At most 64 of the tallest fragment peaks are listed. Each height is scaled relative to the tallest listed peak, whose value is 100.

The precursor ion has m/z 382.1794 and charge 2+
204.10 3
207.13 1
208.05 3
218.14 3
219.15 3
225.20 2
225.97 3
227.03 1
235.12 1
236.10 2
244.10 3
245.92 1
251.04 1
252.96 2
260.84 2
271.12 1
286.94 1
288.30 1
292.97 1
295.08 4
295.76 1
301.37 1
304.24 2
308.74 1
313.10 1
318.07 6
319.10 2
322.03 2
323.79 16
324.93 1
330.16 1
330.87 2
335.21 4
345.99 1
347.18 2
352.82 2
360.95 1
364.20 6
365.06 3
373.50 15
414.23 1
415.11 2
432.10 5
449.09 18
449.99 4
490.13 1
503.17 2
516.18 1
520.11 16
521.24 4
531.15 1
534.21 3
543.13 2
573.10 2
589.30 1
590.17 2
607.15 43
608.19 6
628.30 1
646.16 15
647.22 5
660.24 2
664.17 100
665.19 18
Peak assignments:
* 449.09 = y3 +NC(+57.02)R
* 520.11 = y4 +A
* 607.15 = y5 +S
* 664.17 = y6 +G
* 244.10 = b3 +VGS
* 318.07 = y2-NH3
* 432.10 = y3-NH3
* 503.17 = y4-NH3
* 590.17 = y5-NH3
* 646.16 = y6-H2O
* 323.79 = y6-H2O++
* 225.97 = b3-H2O
* 449.99 = y3 isotope
* 521.24 = y4 isotope
* 608.19 = y5 isotope
* 665.19 = y6 isotope
Rank 1: VGSANC(+57.02)R
Probability: 99%
Elemental formula: C28H50N12O11S; Calculated monoisotopic mass: 762.3443 Da; Bonds covered: 4 of 6; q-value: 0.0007; From protein: SPbeta prophage-derived aminoglycoside N(3')-acetyltransferase-like protein YokD (yokD, O32003); Protein positions: 241-247; Observed mass: 762.344 Da

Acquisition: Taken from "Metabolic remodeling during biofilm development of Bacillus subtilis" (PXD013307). This one is from Bacillus subtilis subsp. subtilis NCIB 3610 = ATCC 6051 = DSM 10. Sample conditions: strain: NCIB 3610; material: pellicle biofilm cells; time: 28 h. The sample was digested using trypsin. Note that fragmentation was by HCD. MS2 resolution: low (0.5 m/z tolerance).